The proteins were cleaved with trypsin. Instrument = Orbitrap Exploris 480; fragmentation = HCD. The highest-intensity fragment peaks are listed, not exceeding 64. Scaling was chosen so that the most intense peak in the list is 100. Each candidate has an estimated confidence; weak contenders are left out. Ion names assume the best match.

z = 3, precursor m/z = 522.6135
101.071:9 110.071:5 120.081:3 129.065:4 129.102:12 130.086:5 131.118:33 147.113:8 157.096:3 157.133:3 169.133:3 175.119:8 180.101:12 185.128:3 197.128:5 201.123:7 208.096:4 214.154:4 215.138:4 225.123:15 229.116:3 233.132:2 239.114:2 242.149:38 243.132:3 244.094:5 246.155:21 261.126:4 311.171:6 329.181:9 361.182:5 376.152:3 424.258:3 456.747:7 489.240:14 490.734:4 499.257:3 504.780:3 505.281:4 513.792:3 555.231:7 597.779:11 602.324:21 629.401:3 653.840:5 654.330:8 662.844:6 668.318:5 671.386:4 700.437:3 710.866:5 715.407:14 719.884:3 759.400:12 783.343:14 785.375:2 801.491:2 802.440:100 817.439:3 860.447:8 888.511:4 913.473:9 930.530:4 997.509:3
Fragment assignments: 242.149: b3, 759.400: y7, 101.071: a2, 654.330: y12-17(2+), 860.447: y8, 175.119: y1, 662.844: y12(2+), 110.071: imm. H, 653.840: y12-18(2+), 710.866: y13-17(2+), 129.065: b2, 214.154: a3, 499.257: y9(2+), 997.509: y9
Ranked matches: {"GALEVVHTPEGSTLR": 0.90}
Molecular formula: C67H112N20O23; Error: -1.4 ppm; Cleavages seen: 6 of 14; Order not fixed by the main ion series: G1-A2, E4-V6, P9-L14
Probably mixed in: LQSLLQDAR [z=2] - 246.155: y2, 329.181: b3, 361.182: y3, 489.240: y4, 602.324: y5, 715.407: y6, 802.440: y7